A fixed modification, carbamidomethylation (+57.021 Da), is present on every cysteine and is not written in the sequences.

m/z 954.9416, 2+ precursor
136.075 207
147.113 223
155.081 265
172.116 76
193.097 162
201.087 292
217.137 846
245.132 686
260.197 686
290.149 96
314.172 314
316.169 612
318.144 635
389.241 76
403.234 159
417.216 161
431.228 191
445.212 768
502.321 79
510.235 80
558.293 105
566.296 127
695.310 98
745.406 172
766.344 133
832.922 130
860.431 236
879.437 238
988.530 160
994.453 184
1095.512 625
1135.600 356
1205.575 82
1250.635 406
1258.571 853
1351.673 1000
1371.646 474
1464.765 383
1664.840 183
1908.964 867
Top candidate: GYPGYLYTDLANNYER
Conf.: secure
Alternatives: none found
Modifications: none; Chemical formula: C87H121N21O28; Explained intensity: 29%; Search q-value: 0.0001; Source protein: A-type ATP synthase subunit B (atpB, A0A060HSU8); Taxon: Nitrososphaera viennensis; Measured neutral mass: 1907.869 Da
Fragment ions: y10 1258.571, b3 318.144, y9 1095.512, y11 1371.646, y7 879.437, immonium Y 136.075, internal PGYL 431.228, y8 994.453, a2 193.097, y6 766.344, y5 695.310, a3 290.149

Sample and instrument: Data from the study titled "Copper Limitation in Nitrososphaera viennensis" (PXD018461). The sample is from Nitrososphaera viennensis EN76. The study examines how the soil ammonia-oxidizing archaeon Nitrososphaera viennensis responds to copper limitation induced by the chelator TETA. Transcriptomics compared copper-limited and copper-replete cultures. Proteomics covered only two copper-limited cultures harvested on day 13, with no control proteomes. The sample: strain: EN76; material: cells; treatment: copper limitation (TETA chelator); time: 13 days; extract: TRIzol protein extract. For digestion, trypsin was used. Tandem mass spectra were obtained on Q Exactive Plus. Multiply charged fragments may be listed at their singly charged m/z, since the data were charge-deconvoluted.